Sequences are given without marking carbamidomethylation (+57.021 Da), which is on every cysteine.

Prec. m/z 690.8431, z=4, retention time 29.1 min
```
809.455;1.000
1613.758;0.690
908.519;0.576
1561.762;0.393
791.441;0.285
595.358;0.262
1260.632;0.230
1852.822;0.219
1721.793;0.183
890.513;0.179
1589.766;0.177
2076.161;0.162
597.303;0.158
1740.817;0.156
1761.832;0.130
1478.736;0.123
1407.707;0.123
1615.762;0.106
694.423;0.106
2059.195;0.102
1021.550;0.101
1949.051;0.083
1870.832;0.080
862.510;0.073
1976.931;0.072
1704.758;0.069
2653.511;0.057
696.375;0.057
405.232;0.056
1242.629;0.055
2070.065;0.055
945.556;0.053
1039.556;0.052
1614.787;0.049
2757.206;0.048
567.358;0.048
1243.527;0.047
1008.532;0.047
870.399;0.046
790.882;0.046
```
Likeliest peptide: none found

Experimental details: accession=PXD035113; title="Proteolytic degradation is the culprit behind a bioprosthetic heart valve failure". Sampled organism(s): Homo sapiens. The peptides come from proteins digested with trypsin. Data acquired on maXis.